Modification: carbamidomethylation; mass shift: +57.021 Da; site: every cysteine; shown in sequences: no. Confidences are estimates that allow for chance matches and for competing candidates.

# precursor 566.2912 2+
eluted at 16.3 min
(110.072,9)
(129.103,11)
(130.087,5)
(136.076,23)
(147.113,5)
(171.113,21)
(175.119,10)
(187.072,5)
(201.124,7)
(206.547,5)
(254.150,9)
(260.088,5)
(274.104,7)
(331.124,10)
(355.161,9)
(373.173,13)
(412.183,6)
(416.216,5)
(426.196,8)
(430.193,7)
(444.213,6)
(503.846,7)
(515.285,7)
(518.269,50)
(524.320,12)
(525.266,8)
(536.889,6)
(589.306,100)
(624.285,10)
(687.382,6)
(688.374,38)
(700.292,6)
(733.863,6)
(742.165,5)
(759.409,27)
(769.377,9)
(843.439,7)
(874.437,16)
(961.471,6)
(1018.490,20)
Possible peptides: {"LGSDAVAGSAQR": "99%"}
PTMs: none | Theoretical neutral mass: 1130.5680 Da | Intensity explained: 68% | Bond coverage: 8 of 11 | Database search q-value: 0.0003 | Order not fixed by the main ion series: G8-Q11
Assignments:
* 171.11 = b2
* 175.12 = y1
* 187.07 = DA internal
* 260.09 = GSD internal
* 274.10 = SDA internal
* 331.12 = GSDA internal
* 355.16 = b4-H2O
* 373.17 = b4
* 416.22 = a5
* 426.20 = b5-H2O
* 444.21 = b5
* 518.27 = y5
* 525.27 = b6-H2O
* 589.31 = y6
* 688.37 = y7
* 759.41 = y8
* 874.44 = y9
* 961.47 = y10
* 1018.49 = y11

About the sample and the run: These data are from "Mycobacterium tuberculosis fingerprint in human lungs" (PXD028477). Organisms in this study: Homo sapiens and Mycobacterium tuberculosis H37Rv. The sample: material: exhaled breath condensate; extract: total protein, trypsin digest. Digestion was done with trypsin. Spectra from Q Exactive HF-X.